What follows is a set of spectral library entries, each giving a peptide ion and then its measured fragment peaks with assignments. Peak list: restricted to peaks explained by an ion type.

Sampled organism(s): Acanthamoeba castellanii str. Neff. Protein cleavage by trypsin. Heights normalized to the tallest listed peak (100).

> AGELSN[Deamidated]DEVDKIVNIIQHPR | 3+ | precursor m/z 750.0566
101.07 4 a_2
102.06 9 imm. E
110.07 6 imm. H
129.07 11 b_2
175.12 8 y_1
187.07 6 internal-GE
201.12 3 internal-LS
244.13 4 internal-DK
258.11 30 b_3
272.17 8 y_2
343.20 3 a_4
371.19 4 b_4
409.23 6 y_3
537.29 9 y_4
650.37 10 y_5
763.45 5 y_6
877.50 22 y_7
939.49 4 y_16^2+
976.58 18 y_8
1089.65 10 y_9
1560.88 13 y_13
1675.92 13 y_14
1773.90 4 y_15-NH3
1790.94 41 y_15
1859.95 13 y_16-H2O
1877.98 100 y_16
Match confidence: very likely

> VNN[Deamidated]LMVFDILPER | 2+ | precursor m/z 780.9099
104.05 3 imm. M
120.08 5 imm. F
175.12 13 y_1
183.15 4 internal-LP-CO
186.12 3 a_2
197.09 4 b_2-NH3
211.14 7 internal-LP
214.12 14 b_2
219.15 3 internal-VF-CO
229.12 5 internal-N[Deamidated]L
230.08 7 internal-NN[Deamidated]
231.12 4 internal-MV
245.13 4 internal-LM
247.15 6 internal-VF
301.15 3 a_3
312.12 4 b_3-NH3
329.15 58 b_3
343.16 19 internal-NN[Deamidated]L
360.16 5 internal-N[Deamidated]LM
384.19 14 y_3-NH3
401.21 41 y_3
414.23 8 a_4
425.20 5 b_4-NH3
442.23 11 b_4
474.20 8 internal-NN[Deamidated]LM
497.27 8 y_4-NH3
514.30 16 y_4
556.25 5 b_5-NH3
573.27 11 b_5
627.39 36 y_5
672.34 2 b_6
742.41 27 y_6
889.48 100 y_7
988.55 91 y_8
1119.59 98 y_9
1232.67 14 y_10
1347.70 19 y_11
Match confidence: near certain

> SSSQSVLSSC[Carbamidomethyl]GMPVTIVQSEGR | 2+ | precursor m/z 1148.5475
101.07 3 imm. Q
175.12 5 y_1
216.10 6 internal-SQ
232.14 13 y_2
297.16 1 internal-QSV-H2O
303.13 4 internal-SSQ
315.17 2 internal-QSV
361.18 3 y_3
372.15 4 b_4-H2O
390.16 4 b_4
448.21 11 y_4
459.18 6 b_5-H2O
477.20 4 b_5
558.25 10 b_6-H2O
576.27 22 b_6
671.34 5 b_7-H2O
672.33 1 b_7-NH3
675.34 33 y_6
689.34 6 b_7
776.38 1 b_8
788.43 8 y_7
889.47 26 y_8
1085.59 100 y_10
1211.49 4 b_12
1216.62 8 y_11
1273.65 30 y_12
1433.70 15 y_13
1520.72 19 y_14
1590.71 2 y_15-NH3
1607.74 61 y_15
1720.83 38 b_17
Match confidence: near certain